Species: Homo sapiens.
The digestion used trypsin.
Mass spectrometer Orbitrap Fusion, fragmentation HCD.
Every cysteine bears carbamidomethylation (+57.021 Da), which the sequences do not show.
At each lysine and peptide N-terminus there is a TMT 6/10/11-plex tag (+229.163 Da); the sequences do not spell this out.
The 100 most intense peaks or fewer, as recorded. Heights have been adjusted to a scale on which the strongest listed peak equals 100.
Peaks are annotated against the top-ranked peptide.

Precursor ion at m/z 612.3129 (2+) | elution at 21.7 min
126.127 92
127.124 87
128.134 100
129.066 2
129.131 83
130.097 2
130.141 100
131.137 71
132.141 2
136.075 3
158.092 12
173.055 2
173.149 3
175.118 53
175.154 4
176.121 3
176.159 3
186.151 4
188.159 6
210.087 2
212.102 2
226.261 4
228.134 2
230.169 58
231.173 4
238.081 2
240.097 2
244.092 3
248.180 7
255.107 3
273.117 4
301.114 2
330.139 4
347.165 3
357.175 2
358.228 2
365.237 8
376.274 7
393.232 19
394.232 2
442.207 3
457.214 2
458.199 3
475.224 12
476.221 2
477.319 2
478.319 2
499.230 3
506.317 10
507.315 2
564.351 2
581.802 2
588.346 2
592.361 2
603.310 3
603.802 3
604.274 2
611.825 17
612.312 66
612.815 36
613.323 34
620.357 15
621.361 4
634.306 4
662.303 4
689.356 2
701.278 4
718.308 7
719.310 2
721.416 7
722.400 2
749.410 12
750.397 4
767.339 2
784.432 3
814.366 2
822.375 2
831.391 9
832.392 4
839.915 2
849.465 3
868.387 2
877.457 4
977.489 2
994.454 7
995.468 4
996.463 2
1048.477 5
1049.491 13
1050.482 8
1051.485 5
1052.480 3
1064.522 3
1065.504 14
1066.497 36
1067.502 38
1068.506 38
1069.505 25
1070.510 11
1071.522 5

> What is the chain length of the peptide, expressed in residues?
It has 8 residues.

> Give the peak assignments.
175.12: y(1) | 347.17: y(3) | 475.22: y(4) | 718.31: y(6) | 831.39: y(7) | 393.23: b(1) | 506.32: b(2) | 620.36: b(3) | 877.46: b(5) | 158.09: y(1)-NH3 | 273.12: y(2)-NH3 | 330.14: y(3)-NH3 | 457.21: y(4)-H2O | 458.20: y(4)-NH3 | 701.28: y(6)-NH3 | 814.37: y(7)-NH3 | 365.24: a(1) | 478.32: a(2) | 592.36: a(3) | 849.47: a(5) | 603.31: parent-H2O++ | 603.80: parent-NH3++ | 612.31: parent++ | 173.06: GD internal | 228.13: LN internal | 244.09: NE internal | 301.11: QGD internal | 357.18: LNE internal | 136.08: imm Y | 230.17: cleaved tag | 126.13: reporter | 127.12: reporter | 128.13: reporter | 129.13: reporter | 130.14: reporter | 131.14: reporter | 132.14: reporter M+1 | 176.12: y(1) M+1 | 231.17: cleaved tag M+1 | 394.23: b(1) M+1 | 612.82: parent++ M+1 | 621.36: b(3) M+1 | 719.31: y(6) M+1 | 832.39: y(7) M+1

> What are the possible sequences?
YLNEQGDR
Reliability: 0.99